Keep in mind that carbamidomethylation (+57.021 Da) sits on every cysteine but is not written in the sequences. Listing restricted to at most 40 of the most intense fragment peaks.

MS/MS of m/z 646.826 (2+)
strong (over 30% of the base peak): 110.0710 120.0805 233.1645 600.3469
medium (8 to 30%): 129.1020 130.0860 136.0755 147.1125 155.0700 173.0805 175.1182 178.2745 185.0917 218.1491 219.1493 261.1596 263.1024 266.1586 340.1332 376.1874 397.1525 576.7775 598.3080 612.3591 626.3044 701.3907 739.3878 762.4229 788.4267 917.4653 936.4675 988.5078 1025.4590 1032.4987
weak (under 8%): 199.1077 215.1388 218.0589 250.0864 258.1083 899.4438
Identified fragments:
120.0805	imm(F)
175.1182	y1
199.1077	internal TP
233.1645	a2
261.1596	b2
263.1024	internal FD
376.1874	b3
600.3469	y5
701.3907	y6
788.4267	y7
917.4653	y8
1032.4987	y9
Candidate sequences:
1. IFDESTPVQTR, probability 0.99
Mods: none | Monoisotopic mass: 1291.6408 Da | Matched intensity: 42% | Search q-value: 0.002 | Protein match: Jupiter microtubule associated homolog 2 (JPT2, Q9H910) | Specificity: one end was not made by the enzyme

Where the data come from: Origin (species): Homo sapiens. Recorded for this sample: material: conditioned medium; strain: follower subpopulation. The proteins underwent trypsin digestion. The instrument was Thermo Orbitrap Fusion Lumos Tribrid, and the fragmentation method was HCD.